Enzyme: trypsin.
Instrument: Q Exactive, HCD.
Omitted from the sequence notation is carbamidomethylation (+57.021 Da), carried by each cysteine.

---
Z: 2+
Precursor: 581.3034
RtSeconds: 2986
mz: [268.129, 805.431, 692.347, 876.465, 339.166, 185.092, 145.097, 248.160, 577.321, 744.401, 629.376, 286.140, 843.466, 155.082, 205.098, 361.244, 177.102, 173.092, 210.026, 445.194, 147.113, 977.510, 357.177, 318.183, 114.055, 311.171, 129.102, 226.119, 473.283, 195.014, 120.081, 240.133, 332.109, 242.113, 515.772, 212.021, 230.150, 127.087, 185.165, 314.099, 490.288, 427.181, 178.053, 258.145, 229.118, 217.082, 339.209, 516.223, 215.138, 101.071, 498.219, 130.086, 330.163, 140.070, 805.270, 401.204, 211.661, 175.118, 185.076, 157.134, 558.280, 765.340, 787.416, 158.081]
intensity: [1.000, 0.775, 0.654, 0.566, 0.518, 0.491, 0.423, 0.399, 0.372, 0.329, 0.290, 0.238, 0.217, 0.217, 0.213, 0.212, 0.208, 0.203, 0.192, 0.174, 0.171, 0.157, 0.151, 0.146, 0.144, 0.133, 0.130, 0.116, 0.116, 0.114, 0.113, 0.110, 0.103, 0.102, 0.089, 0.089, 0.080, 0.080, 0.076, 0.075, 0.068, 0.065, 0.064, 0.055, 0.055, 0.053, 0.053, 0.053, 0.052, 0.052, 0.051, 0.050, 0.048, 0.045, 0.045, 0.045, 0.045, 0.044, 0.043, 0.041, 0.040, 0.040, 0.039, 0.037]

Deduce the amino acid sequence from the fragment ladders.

The precursor's neutral mass is 1160.592 Da, given m/z 581.3034 and charge 2+.

y series, read from the C-terminus, beginning at water plus a proton (19.018):
y1 147.113: +128.095 = K
y2 248.160: +101.047 = T
y3 361.244: +113.084 = L/I
y4 490.288: +129.044 = E
y5 577.321: +87.033 = S
y6 692.347: +115.026 = D
y7 805.431: +113.084 = L/I
y8 876.465: +71.034 = A
y9 977.510: +101.045 = T
Mass difference, last y ion to MH+: 184.09 = perhaps P + S (order unknown)

b fragments, read from the N-terminus, starting with one proton (1.007):
b1 114.055: +113.048 = A with the terminal +42.01
b2 185.092: +71.037 = A
b3 286.140: +101.048 = T
b4 357.177: +71.037 = A

(+42.01)-AATALDSEITK matches; calculated mass 1160.592 Da. The masses do not tell L from I, so that choice is not read from the ladders.

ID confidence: 0.99
Explained peaks: b1 = 114.055, y1-H2O = 129.102, y1-NH3 = 130.086, int(AT-CO) = 145.097, y1 = 147.113, int(AT-H2O) = 155.082, int(AT) = 173.092, b2 = 185.092, int(IT) = 215.138, int(SE) = 217.082, int(LD) = 229.118, y2-H2O = 230.150, y2 = 248.160, a3 = 258.145, b3-H2O = 268.129, b3 = 286.140, int(DSE-H2O) = 314.099, int(SEI) = 330.163, int(DSE) = 332.109, b4-H2O = 339.166, b4 = 357.177, y3 = 361.244, int(TALD) = 401.204, int(LDSE) = 445.194, y4 = 490.288, y10-H2O++ = 515.772, y5 = 577.321, y6 = 692.347, y7-H2O = 787.416, y7 = 805.431, y8 = 876.465, y9 = 977.510